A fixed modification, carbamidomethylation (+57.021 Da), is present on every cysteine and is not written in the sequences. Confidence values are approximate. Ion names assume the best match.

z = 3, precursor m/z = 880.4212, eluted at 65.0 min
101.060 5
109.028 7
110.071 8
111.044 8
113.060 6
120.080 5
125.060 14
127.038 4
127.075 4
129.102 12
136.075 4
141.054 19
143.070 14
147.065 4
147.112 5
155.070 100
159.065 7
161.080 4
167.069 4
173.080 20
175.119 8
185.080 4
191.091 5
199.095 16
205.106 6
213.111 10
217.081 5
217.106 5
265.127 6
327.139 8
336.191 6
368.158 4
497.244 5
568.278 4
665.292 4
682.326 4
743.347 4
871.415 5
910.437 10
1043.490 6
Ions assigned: {"327.14": "y3", "497.24": "y5", "568.28": "y6", "682.33": "y7", "910.44": "y9", "743.35": "b6", "871.42": "b7", "1043.49": "b9", "665.29": "y7-NH3", "110.07": "H immonium"}
Best candidate: KEEQEVQATLESEEVDLNAGLHGN
Conf.: 90%
Next best: none
Elemental formula: C109H175N31O45
Calculated monoisotopic mass: 2638.2358 Da
Intensity explained: 15%
Source protein: ATP-dependent RNA helicase A (DHX9, Q08211)
Position in protein: 152-175
Taxon: Homo sapiens

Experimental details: In terms of species, the sample is from Homo sapiens. The study develops a chemoproteomic method to map and quantify protein S-sulfenylation sites in human cells using an alkynyl probe, click chemistry with light or heavy azido-biotin tags, and streptavidin peptide capture. Mapping runs were done in RKO cells, and light/heavy quantification runs compared EGF-stimulated A431 cells and hydrogen peroxide-treated cells with their controls within mixed runs. Sample details: strain: RKO; material: cells; extract: streptavidin-enriched probe-labelled cysteine peptides. Ions fragmented via HCD.